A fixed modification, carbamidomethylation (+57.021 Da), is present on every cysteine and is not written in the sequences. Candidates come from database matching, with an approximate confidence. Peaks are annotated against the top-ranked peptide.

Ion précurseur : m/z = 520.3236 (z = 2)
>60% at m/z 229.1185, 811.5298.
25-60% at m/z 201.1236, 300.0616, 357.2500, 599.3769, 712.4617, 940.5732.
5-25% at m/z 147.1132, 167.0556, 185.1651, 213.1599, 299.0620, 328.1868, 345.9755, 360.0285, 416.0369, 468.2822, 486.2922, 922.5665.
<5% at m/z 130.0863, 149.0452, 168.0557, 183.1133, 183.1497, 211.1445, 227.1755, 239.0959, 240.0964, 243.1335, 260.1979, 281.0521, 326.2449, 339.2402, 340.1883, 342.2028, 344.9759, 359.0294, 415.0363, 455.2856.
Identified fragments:
147.1132: y1 +K
260.1979: y2 +I
357.2500: y3 +P
486.2922: y4 +E
599.3769: y5 +L
712.4617: y6 +L
811.5298: y7 +V
940.5732: y8 +E
229.1185: b2 +VE
328.1868: b3 +V
130.0863: y1-NH3
339.2402: y3-H2O
468.2822: y4-H2O
922.5665: y8-H2O
201.1236: a2
183.1497: int. PI-CO
185.1651: int. VL-CO
211.1445: int. PI
213.1599: int. VL
227.1755: int. LL
243.1335: int. LE
326.2449: int. VLL
340.1883: int. LEP
342.2028: int. EVL
455.2856: int. EVLL
Top hit: VEVLLEPIK
Assignment confidence: 99%
Alternative assignments: none close
Modified residues: none
Formula: C49H86N10O14
Calculated monoisotopic mass: 1038.6325 Da
Precursor mass error: +0.1 ppm
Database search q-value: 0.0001
Protein: Nardilysin-like isoform X1 (LOC113503180, A0A7E5WKF1)
Location: 61-69
Residues the ladder does not order: none

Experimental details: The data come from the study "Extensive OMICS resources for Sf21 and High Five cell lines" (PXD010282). Species listed for the study: Spodoptera frugiperda and Trichoplusia ni. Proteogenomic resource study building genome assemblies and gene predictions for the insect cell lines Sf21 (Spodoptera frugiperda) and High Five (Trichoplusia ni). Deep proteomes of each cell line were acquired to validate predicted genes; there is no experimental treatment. Experimental condition: strain: High Five; material: cells; extract: tryptic peptides, high pH reversed-phase prefractionated; method: MaxQuant Andromeda peak list, HCD FTMS. Protein cleavage by trypsin. Note that fragments of known charge are reported as if singly charged.